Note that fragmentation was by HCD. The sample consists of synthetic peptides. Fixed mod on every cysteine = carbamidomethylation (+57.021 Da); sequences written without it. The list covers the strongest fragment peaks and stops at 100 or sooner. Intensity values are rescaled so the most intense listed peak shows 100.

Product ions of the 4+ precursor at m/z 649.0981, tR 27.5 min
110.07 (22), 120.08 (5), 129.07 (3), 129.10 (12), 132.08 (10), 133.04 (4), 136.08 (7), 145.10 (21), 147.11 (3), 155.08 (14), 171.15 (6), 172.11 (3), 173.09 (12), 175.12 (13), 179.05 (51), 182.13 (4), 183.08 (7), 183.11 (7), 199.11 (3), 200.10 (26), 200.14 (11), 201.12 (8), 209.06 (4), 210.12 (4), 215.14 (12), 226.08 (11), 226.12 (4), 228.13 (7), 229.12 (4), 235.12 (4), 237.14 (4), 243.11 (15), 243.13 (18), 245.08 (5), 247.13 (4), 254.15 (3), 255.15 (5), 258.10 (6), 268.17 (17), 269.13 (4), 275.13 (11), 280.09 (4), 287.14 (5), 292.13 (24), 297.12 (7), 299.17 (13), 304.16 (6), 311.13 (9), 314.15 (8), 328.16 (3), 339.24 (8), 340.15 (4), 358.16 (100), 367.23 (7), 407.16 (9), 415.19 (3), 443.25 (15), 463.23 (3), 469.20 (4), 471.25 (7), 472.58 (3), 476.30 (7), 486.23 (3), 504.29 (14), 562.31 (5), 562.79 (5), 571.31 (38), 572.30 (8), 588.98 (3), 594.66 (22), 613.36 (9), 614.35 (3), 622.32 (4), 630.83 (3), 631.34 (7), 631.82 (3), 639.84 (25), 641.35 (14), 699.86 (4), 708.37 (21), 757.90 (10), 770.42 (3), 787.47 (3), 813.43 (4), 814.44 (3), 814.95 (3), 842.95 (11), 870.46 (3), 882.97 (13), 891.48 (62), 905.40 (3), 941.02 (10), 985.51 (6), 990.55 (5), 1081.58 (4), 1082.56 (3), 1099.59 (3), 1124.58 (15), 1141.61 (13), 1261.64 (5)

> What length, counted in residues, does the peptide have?
23 residues in total.

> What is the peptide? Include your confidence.
TANQAQVVPGLVHHPQENTQRLR (near certain)

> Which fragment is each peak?
y15 2+ 891.48, y9 2+ 571.31, y10 2+ 639.84, y15 3+ 594.66, H immonium 110.07, y11 2+ 708.37, a2 145.10, internal-PGL 268.17, y9-NH3 1124.58, internal-PGLVH 504.29, internal-PGLVHH 641.35, b2-H2O 155.08, y15-NH3 2+ 882.97, y1 175.12, y9 1141.61, internal-AQV 299.17, b2 173.09, y14 2+ 842.95, y12 2+ 757.90, y16 2+ 941.02, internal-ANQ 314.15, internal-VHHP 471.25, internal-VPGL 367.23, b3 287.14, y9-NH3 2+ 562.79, y14 3+ 562.31, y17 2+ 990.55, y10-NH3 1261.64, y19-NH3 2+ 1081.58, y11-NH3 2+ 699.86, b3-H2O 269.13, b5-NH3 469.20, y13 2+ iso1 814.95, internal-QAQ 328.16, y6-NH3 770.42, y11 3+ 472.58, y10-H2O 2+ 630.83, y13 2+ 814.44, b4 415.19, b5 486.23, internal-VPG 254.15

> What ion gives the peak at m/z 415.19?
m/z 415.19 = b4; the first 4 residues (TANQ), charge 1+.

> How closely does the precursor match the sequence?
The calculated m/z comes out at 649.0981, for an error of 0.0 ppm.

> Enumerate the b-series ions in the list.
b2, b3, b4 and b5.